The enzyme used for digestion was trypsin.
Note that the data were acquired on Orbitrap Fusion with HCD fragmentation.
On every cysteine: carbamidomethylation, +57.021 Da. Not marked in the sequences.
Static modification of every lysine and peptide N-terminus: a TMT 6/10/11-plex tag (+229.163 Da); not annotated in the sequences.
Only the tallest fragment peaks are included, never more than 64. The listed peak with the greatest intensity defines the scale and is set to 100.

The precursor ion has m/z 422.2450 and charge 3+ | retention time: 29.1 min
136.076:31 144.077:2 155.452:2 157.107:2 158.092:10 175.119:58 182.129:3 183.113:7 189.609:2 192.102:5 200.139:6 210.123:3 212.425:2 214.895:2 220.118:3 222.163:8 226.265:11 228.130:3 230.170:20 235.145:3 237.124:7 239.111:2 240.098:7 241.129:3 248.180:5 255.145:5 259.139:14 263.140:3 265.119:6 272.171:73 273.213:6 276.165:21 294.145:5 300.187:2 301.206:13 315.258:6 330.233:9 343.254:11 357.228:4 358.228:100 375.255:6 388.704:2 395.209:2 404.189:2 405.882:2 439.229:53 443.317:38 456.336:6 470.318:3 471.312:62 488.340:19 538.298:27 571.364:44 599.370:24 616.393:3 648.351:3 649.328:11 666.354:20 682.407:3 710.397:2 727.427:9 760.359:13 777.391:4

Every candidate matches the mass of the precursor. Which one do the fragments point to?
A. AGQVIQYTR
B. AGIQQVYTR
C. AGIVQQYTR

Answer: B

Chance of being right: 0.99
Peak annotations:
imm Y: 136.076
y1-H2O: 157.107
y1-NH3: 158.092
y1: 175.119
y3(2+): 220.118
tag ion: 230.170
int. VY-CO: 235.145
int. YT-CO: 237.124
y2-NH3: 259.139
int. VY: 263.140
int. YT: 265.119
a1: 273.213
y2: 276.165
b1: 301.206
a2: 330.233
b2: 358.228
y6-H2O(2+): 388.704
y3: 439.229
a3: 443.317
b3: 471.312
y4: 538.298
b4: 599.370
y5-H2O: 648.351
y5-NH3: 649.328
y5: 666.354
b5-NH3: 710.397
b5: 727.427
y6-NH3: 777.391